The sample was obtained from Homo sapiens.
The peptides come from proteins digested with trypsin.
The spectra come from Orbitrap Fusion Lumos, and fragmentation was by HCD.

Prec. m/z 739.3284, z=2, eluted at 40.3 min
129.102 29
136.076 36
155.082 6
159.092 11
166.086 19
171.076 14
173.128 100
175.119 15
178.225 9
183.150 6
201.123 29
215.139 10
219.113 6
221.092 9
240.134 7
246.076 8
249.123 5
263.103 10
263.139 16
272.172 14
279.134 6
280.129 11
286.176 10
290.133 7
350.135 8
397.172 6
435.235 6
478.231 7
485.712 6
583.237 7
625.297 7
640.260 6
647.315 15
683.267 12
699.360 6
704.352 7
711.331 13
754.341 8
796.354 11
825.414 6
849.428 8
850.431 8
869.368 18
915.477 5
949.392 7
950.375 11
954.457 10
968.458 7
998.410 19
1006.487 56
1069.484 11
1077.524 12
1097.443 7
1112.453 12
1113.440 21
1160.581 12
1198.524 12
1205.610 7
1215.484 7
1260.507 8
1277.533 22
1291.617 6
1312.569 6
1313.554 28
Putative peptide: SIYGEKFEDENF
Estimated confidence: secure, 99%
Cleavages seen: 6 of 11; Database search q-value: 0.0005; Measured neutral mass: 1476.642 Da; Residues whose order the peaks leave open: S1-I2, Y3-F7
Peak identities:
y1: 166.09
y2: 280.13
y10: 1277.53
b2: 201.12
b7: 825.41
b8: 954.46
b9: 1069.48
b10: 1198.52
b11: 1312.57
y2-NH3: 263.10
y9-NH3: 1097.44
y10-NH3: 1260.51
a2: 173.13
internal YGE: 350.14
internal YGEK: 478.23
immonium Y: 136.08